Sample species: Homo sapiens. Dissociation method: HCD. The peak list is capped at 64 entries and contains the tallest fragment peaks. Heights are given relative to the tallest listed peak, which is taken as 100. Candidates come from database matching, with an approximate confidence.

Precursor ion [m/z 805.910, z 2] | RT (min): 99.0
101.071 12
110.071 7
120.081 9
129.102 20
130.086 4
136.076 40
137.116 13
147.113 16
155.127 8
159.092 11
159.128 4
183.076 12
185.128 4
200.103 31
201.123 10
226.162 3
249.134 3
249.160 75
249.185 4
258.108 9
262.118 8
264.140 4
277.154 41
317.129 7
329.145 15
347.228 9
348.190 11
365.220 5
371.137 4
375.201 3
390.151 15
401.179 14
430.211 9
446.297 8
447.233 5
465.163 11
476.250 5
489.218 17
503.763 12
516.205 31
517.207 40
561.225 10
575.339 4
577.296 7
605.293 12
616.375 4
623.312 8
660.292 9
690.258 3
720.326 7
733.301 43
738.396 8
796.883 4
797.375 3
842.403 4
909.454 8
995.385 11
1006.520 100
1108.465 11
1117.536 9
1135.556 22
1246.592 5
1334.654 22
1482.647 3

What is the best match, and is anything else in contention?
YIAQEPGNYEVSIK (confident, 99%)

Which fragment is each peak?
101.07 [imm(Q)], 129.10 [y1-H2O], 130.09 [y1-NH3], 136.08 [imm(Y)], 147.11 [y1], 185.13 [internal IA], 200.10 [internal AQ], 201.12 [internal SI], 249.16 [a2], 258.11 [internal QE], 277.15 [b2], 329.15 [internal AQE], 347.23 [y3], 348.19 [b3], 446.30 [y4], 476.25 [b4], 503.76 [y9^2+], 575.34 [y5], 577.30 [a5], 605.29 [b5], 623.31 [y11-H2O^2+], 738.40 [y6], 1006.52 [y9], 1135.56 [y10], 1334.65 [y12]

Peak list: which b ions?
b2, b3, b4 and b5.

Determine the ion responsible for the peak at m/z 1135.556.
The peak at m/z 1135.556 comes from y10, that is, the last 10 residues (EPGNYEVSIK), charge 1+.

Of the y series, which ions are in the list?
y1, y3, y4, y5, y6, y9, y10 and y12.

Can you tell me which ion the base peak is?
Identity of m/z 1006.520: y9 - the last 9 residues (PGNYEVSIK), charge 1+.